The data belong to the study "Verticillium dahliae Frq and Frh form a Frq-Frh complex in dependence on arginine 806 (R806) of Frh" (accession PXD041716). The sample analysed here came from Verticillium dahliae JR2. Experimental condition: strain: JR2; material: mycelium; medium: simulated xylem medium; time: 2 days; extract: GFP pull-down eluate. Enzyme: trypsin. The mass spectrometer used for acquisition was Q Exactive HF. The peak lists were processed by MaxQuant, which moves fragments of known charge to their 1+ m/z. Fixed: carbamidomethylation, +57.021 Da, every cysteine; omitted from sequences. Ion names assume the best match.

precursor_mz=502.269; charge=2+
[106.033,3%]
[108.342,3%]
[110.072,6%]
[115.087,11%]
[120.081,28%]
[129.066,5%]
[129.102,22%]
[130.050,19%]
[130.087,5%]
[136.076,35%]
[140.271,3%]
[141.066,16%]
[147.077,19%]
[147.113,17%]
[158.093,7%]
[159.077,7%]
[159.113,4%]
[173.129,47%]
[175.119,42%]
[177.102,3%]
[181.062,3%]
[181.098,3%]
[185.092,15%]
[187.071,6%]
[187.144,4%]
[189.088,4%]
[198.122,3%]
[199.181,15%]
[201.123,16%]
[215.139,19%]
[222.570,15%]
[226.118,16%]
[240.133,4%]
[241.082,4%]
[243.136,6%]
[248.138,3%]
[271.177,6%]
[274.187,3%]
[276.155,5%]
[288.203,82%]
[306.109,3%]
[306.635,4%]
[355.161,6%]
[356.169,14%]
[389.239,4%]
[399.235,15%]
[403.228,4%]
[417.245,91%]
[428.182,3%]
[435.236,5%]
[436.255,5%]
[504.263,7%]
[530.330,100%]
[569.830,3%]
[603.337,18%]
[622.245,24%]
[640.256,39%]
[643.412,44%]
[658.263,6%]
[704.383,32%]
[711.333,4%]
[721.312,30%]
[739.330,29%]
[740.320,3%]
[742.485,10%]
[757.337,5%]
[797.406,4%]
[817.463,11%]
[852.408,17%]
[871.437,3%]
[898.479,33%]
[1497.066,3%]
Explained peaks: 147.113 is y(1)+, 276.155 is y(2)+, 389.239 is y(3)+, 504.263 is y(4)+, 603.337 is y(5)+, 704.383 is y(6)+, 817.463 is y(7)+, 187.071 is b(2)+, 129.102 is y(1)-H2O+, 130.087 is y(1)-NH3+, 159.077 is a(2)+
Proposed peptide: ADLTVDIEK
Reliability: high
Alternatives: n/a
PTMs: none
Cleavages seen: 7 of 8
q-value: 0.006
Source protein: Sulfate adenylyltransferase (MET3, A0A2J8BT29)
Neutral mass: 1002.523 Da
Residues whose order the peaks leave open: A1-D2